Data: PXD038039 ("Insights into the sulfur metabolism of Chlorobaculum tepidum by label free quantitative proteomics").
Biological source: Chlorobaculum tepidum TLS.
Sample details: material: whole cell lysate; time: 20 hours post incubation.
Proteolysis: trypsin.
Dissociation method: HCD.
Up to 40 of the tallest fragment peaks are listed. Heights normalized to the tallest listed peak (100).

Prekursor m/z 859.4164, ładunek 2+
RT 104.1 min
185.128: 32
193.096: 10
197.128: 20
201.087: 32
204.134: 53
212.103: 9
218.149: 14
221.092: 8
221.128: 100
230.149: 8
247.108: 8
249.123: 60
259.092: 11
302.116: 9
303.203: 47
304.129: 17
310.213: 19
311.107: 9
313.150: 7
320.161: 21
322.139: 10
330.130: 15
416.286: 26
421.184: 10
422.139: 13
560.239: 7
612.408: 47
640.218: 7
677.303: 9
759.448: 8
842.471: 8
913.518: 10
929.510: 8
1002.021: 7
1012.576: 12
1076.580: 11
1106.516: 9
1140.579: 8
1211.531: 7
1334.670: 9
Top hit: TFAEEYM[Oxidation]AM[Oxidation]PVIVGK 99%
Elemental formula: C77H120N16O24S2; Backbone bonds with an ion: 8 of 14; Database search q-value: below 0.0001; Protein's organism: Chlorobaculum tepidum; Observed mass: 1716.818 Da; Order not shown by the fragments: T1-F2, Y6-A8, P10-V11, G14-K15
Peak annotations:
221.128 → a2
249.123 → b2
204.134 → y2
612.408 → y6
303.203 → y3
201.087 → int. AE
416.286 → y4
320.161 → b3
197.128 → int. PV
310.213 → int. PVI
330.130 → int. AEE
259.092 → int. EE
1076.580 → y10-CH4SO
913.518 → y9-CH4SO
311.107 → int. YM[Oxidation]
1334.670 → y12-CH4SO
1140.579 → y10
759.448 → y7
560.239 → b5-H2O